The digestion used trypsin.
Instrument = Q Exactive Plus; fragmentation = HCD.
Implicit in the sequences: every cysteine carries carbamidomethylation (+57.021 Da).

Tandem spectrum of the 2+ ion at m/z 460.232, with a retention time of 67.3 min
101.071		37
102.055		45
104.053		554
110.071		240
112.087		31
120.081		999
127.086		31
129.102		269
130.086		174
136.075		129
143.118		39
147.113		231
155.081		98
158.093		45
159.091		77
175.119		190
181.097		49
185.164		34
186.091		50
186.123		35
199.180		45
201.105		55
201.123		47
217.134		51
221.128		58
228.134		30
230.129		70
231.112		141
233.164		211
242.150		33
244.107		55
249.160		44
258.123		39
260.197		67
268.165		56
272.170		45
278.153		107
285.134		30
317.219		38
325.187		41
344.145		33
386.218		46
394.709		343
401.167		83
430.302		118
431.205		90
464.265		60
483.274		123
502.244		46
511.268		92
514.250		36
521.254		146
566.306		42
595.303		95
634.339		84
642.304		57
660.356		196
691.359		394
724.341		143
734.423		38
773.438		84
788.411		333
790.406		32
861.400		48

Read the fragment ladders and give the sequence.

With m/z 460.232 and charge 2+, the precursor has a neutral mass of 918.449 Da.

y fragments, read from the C-terminus, starting with one water and one proton (19.018):
y1 147.113: +128.095 = K
y2 278.153: +131.040 = M
y4 521.254: +243.101 = tentatively D + Q, or E + N, or G + W, order unknown
y5 634.339: +113.085 = L/I
y6 691.359: +57.020 = G
y7 788.411: +97.052 = P
MH+ exceeds the last y ion by 131.05, corresponding to M

Combined: MPGL{243.101}MK. These steps give only the mass of each gap. Leu and Ile weigh the same, so both are written L.

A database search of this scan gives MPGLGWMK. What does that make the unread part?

243.101 Da is GW, whose residues add up to 243.101.
Peptide mass: 918.446 Da (calculated).

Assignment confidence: 0.99
Fragment ions: 147.113 is y1; 278.153 is y2; 521.254 is y4; 634.339 is y5; 691.359 is y6; 788.411 is y7; 394.709 is y7++; 642.304 is b6; 129.102 is y1-H2O; 130.086 is y1-NH3; 201.105 is a2; 258.123 is a3; 228.134 is int GLG; 268.165 is int PGL; 325.187 is int PGLG; 511.268 is int PGLGW; 104.053 is immonium M; 159.091 is immonium W